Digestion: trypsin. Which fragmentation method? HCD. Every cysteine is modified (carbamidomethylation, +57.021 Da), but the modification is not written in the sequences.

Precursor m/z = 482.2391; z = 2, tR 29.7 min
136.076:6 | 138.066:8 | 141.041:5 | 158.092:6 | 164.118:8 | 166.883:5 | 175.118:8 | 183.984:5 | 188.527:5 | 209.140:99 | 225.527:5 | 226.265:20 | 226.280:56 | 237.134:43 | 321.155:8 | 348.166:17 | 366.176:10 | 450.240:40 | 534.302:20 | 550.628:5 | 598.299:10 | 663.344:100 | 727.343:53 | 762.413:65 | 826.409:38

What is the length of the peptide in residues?
Residue count: 7.

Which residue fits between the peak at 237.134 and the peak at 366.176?
The difference is 129.042, which corresponds to glutamate (E), residue mass 129.043.

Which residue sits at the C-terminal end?
Arginine [R].

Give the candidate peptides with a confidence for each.
1) HVELM[Oxidation]YR [0.99]

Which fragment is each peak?
136.076: Imm-Y
158.092: y1-NH3
175.118: y1
209.140: a2
237.134: b2
321.155: y2-NH3
348.166: b3-H2O
366.176: b3
450.240: precursor-CH4SO++
534.302: y4-CH4SO
598.299: y4
663.344: y5-CH4SO
727.343: y5
762.413: y6-CH4SO
826.409: y6

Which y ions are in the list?
y1, y4, y5 and y6.

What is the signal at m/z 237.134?
It is b2 at m/z 237.134: the first 2 residues (HV), charge 1+.

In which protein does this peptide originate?
Phosphate acetyltransferase (CHLRE_17g699000v5, A0A2K3CNT9, Chlamydomonas reinhardtii), residues 117 to 123.

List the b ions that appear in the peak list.
b2 and b3.